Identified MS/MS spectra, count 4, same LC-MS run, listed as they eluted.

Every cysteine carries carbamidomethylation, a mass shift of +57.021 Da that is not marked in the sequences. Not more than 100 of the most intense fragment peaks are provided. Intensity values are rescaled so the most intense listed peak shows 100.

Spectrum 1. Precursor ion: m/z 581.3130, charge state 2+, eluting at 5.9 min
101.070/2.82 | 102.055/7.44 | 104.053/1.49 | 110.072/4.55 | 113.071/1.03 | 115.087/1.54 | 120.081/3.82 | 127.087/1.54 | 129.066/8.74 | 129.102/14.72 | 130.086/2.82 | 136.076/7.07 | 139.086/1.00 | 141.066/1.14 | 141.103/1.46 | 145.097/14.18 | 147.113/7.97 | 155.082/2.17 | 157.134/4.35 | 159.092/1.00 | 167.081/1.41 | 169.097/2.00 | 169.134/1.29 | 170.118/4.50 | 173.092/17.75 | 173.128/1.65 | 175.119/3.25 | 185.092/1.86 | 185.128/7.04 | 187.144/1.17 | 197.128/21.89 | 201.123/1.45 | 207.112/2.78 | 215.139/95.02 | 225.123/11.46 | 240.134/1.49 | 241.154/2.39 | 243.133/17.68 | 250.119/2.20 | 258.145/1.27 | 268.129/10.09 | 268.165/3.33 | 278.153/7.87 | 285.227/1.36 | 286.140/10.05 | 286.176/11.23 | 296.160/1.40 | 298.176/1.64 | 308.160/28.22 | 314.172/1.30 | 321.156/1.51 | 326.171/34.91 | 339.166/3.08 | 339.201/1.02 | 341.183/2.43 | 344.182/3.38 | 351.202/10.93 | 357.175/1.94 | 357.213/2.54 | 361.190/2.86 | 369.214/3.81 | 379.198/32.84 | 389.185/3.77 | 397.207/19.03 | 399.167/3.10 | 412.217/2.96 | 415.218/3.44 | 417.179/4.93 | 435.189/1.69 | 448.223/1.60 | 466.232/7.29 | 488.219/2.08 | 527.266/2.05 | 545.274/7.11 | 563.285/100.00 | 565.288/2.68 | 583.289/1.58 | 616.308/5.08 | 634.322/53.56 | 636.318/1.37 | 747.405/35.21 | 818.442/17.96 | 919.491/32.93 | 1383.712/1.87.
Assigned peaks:
* 147.113 = y(1)+
* 278.153 = y(2)+
* 379.198 = y(3)+
* 466.232 = y(4)+
* 563.285 = y(5)+
* 634.322 = y(6)+
* 747.405 = y(7)+
* 818.442 = y(8)+
* 919.491 = y(9)+
* 243.133 = b(2)+
* 344.182 = b(3)+
* 415.218 = b(4)+
* 129.102 = y(1)-H2O+
* 130.086 = y(1)-NH3+
* 361.190 = y(3)-H2O+
* 448.223 = y(4)-H2O+
* 545.274 = y(5)-H2O+
* 616.308 = y(6)-H2O+
* 225.123 = b(2)-H2O+
* 326.171 = b(3)-H2O+
* 397.207 = b(4)-H2O+
* 102.055 = a(1)+
* 215.139 = a(2)+
* 141.103 = int. AP-CO
* 145.097 = int. TA-CO
* 155.082 = int. TA-H2O
* 157.134 = int. AL-CO
* 167.081 = int. PS-H2O
* 169.097 = int. AP
* 173.092 = int. TA
* 185.092 = int. PS
* 185.128 = int. AL
* 268.129 = int. PST-H2O
* 268.165 = int. ITA-H2O
* 286.140 = int. PST
* 286.176 = int. ITA
* 357.175 = int. APST
* 357.213 = int. TALA
* 369.214 = int. LAPS
* 417.179 = int. PSTM
* 104.053 = Imm-M
Ranked matches:
#1 EITALAPSTMK (99%)
Matched intensity: 80%; Backbone bonds with an ion: 9 of 10; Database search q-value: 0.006

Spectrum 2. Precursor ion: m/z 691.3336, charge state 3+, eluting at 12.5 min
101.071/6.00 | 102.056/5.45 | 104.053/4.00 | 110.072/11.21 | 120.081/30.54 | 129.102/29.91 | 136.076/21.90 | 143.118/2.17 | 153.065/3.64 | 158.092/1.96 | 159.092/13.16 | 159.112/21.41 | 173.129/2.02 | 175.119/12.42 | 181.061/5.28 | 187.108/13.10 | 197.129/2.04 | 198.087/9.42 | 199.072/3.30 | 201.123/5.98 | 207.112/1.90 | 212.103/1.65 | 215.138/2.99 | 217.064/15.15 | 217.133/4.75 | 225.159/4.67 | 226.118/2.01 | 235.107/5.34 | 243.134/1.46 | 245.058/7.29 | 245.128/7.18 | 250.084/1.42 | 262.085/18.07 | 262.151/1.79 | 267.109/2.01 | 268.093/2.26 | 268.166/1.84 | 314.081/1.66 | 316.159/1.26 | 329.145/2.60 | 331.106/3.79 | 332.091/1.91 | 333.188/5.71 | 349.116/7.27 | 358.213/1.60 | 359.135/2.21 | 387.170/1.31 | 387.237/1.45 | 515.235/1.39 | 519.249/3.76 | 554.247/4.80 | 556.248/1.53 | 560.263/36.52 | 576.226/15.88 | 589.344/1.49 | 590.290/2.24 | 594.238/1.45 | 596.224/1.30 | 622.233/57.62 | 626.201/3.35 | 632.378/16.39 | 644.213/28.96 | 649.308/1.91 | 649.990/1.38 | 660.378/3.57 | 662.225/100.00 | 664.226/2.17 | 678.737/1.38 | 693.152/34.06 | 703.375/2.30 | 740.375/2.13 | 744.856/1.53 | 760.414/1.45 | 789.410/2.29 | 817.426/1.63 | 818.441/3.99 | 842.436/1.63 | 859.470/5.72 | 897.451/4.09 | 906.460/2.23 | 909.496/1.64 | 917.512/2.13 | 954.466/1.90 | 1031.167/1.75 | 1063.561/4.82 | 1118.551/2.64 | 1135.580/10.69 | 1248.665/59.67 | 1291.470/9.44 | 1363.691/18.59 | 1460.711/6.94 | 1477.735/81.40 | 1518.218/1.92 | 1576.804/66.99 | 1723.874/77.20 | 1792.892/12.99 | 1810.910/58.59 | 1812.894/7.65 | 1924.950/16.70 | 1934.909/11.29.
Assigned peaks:
* 175.119 = y(1)+
* 262.151 = y(2)+
* 333.188 = y(3)+
* 519.249 = y(5)+
* 590.290 = y(6)+
* 703.375 = y(7)+
* 859.470 = y(8)+
* 1135.580 = y(10)+
* 1248.665 = y(11)+
* 1363.691 = y(12)+
* 1477.735 = y(13)+
* 1576.804 = y(14)+
* 1723.874 = y(15)+
* 1810.910 = y(16)+
* 1924.950 = y(17)+
* 262.085 = b(2)+
* 349.116 = b(3)+
* 158.092 = y(1)-NH3+
* 245.128 = y(2)-NH3+
* 316.159 = y(3)-NH3+
* 842.436 = y(8)-NH3+
* 1118.551 = y(10)-NH3+
* 1460.711 = y(13)-NH3+
* 1792.892 = y(16)-H2O+
* 897.451 = y(16)-NH3++
* 954.466 = y(17)-NH3++
* 198.087 = b(2)-CH4SO+
* 245.058 = b(2)-NH3+
* 331.106 = b(3)-H2O+
* 332.091 = b(3)-NH3+
* 207.112 = int. SF-CO
* 235.107 = int. SF
* 329.145 = int. VND
* 102.056 = Imm-E
* 104.053 = Imm-M
* 120.081 = Imm-F
Ranked matches:
#1 M(ox)NSFVNDIFERIAGEASR (99%)
Matched intensity: 50%; Backbone bonds with an ion: 15 of 17; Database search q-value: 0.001

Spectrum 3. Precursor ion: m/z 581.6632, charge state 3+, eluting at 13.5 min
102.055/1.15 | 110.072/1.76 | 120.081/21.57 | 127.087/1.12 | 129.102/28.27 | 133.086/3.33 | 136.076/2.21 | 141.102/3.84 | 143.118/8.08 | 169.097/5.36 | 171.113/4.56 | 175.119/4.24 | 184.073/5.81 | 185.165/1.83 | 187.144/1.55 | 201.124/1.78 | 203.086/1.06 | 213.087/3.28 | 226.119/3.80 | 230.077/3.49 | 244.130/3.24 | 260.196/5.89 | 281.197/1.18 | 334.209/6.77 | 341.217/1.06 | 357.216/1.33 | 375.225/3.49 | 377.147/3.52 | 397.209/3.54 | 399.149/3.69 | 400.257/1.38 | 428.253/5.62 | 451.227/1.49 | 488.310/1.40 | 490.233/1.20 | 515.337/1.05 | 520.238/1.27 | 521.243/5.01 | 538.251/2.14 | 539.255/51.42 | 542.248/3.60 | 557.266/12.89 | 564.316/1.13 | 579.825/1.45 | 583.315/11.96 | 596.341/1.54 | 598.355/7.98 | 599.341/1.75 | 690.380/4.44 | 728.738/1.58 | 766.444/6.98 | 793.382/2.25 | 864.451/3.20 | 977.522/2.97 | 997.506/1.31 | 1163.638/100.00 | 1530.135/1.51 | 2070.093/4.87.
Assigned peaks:
* 260.196 = y(2)+
* 375.225 = y(3)+
* 488.310 = y(4)+
* 864.451 = y(7)+
* 977.522 = y(8)+
* 171.113 = b(2)+
* 428.253 = b(4)+
* 598.355 = b(6)+
* 766.444 = b(8)+
* 357.216 = y(3)-H2O+
* 564.316 = y(10)-H2O++
* 281.197 = b(3)-H2O+
* 141.102 = b(3)-H2O++
* 143.118 = a(2)+
* 400.257 = a(4)+
* 377.147 = int. DNF
* 397.209 = int. EGIP
* 490.233 = int. LDNF
* 102.055 = Imm-E
* 120.081 = Imm-F
Ranked matches:
#1 GLKEGIPALDNFLDKL (98%)
Matched intensity: 23%; Backbone bonds with an ion: 8 of 15; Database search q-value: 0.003; From protein: Elongation factor 2 (Eef2, P58252); Position in protein: 843-858; Taxon: Mus musculus

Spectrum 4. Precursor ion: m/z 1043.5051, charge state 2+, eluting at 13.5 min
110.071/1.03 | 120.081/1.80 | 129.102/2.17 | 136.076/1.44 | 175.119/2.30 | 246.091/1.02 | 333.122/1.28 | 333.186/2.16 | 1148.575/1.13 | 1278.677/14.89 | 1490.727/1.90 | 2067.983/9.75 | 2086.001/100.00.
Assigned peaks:
* 175.119 = y(1)+
* 333.186 = y(3)+
* 1278.677 = y(11)+
* 246.091 = b(2)+
* 333.122 = b(3)+
* 1148.575 = y(10)-NH3+
* 1490.727 = y(13)-NH3+
* 2086.001 = precursor+
* 120.081 = Imm-F
Ranked matches:
#1 MNSFVNDIFERIASEASR (90%)
Matched intensity: 90%; Backbone bonds with an ion: 5 of 17; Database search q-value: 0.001

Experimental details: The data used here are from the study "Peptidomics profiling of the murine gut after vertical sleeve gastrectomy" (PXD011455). Sampled organism(s): Mus musculus. Sample details: extract: 80% acetonitrile supernatant, HLB solid phase extraction, reduced and alkylated peptides. Peptides analyzed as is, no protease digest. Mass spectrometer used: Q Exactive.